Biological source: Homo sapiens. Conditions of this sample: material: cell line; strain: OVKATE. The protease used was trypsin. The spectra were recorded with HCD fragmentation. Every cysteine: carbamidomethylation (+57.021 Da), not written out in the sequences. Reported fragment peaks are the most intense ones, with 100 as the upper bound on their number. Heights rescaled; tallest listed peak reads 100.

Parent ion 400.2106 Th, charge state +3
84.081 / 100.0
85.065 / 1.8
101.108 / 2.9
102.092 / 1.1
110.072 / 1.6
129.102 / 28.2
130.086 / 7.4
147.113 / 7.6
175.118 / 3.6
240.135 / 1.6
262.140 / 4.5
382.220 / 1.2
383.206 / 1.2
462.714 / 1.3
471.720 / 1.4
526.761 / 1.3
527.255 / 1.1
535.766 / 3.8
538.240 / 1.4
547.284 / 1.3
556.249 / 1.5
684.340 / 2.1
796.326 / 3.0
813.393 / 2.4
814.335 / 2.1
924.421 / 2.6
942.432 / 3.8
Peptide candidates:
1. KKEEHREDK (near certain, 99%)
Modified residues: none; Formula: C49H83N17O18; Mass error: -0.2 ppm; Protein: ATPase family AAA domain-containing protein 2 (ATAD2, Q6PL18); Location: 117-125; Protein's organism: Homo sapiens
Explained peaks: y1 (147.113), y2 (262.140), y4 (547.284), y5 (684.340), y6 (813.393), y7 (942.432), y7(2+) (471.720), y8(2+) (535.766), b2(2+) (129.102), b8(2+) (526.761), y1-17 (130.086), y7-18 (924.421), y7-18(2+) (462.714), y8-17(2+) (527.255), a1 (101.108), internal-HRED (538.240), K-17 immonium (84.081), H immonium (110.072)